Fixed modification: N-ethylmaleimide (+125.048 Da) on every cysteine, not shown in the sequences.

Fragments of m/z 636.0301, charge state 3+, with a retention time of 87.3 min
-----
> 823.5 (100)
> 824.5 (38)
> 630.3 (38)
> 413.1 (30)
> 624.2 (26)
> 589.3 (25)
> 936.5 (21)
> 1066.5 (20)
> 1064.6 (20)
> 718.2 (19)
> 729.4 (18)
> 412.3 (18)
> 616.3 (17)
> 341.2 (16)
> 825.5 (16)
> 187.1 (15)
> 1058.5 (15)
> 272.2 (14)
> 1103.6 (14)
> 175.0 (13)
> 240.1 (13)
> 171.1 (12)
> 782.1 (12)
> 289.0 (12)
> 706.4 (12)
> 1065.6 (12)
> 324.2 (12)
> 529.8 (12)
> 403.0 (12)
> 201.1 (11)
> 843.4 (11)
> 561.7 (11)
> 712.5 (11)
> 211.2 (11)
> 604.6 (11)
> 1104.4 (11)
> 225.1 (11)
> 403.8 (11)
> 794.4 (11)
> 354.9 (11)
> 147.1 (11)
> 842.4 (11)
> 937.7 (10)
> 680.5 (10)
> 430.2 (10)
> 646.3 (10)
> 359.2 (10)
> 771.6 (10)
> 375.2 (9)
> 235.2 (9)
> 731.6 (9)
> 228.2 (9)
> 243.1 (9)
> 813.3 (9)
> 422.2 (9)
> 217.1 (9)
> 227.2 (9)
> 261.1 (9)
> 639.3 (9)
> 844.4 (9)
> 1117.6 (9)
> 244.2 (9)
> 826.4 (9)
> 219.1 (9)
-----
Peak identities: 175.0 is y(1) +R, 375.2 is y(3) +LS, 823.5 is y(7), 936.5 is y(8) +L, 1064.6 is y(9) +Q, 646.3 is y(11)++ +NI, 171.1 is b(1) +[+42.0106]-K, 272.2 is b(2) +T, 187.1 is b(3)++ +T, 729.4 is b(6) +IEN, 842.4 is b(7) +I, 712.5 is b(6)-NH3, 589.3 is y(5) or y(10)++, 630.3 is precursor-H2O+++, 824.5 is y(7) isotope, 937.7 is y(8) isotope, 1065.6 is y(9) isotope
Candidate: [+42.0106]-KTTIENIQLPHTLLSR
Confidence: probable, 85%
Not ruled out: none found
Modified residues: acetylation on the N-terminus | Formula: C84H144N24O26 | Theoretical neutral mass: 1905.0684 Da | Matched intensity: 40% | Bond coverage: 10 of 15

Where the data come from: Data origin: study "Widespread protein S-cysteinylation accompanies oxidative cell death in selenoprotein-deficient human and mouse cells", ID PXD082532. The study covers Homo sapiens and Mus musculus. In situ TCA precipitation, lysis with NEM thiol blocking, acetone re-precipitation, in-gel trypsin digestion; C18 nanoLC 130-min gradient, Orbitrap Fusion Lumos with FAIMS (-40/-55/-70 V), DDA with HCD and ion-trap MS2. Conditions of this sample: extract: in-gel tryptic digest. The digesting enzyme was trypsin. MS instrument: Orbitrap Fusion Lumos | fragmentation: HCD. Low-resolution MS/MS; allow 0.5 m/z on fragment masses.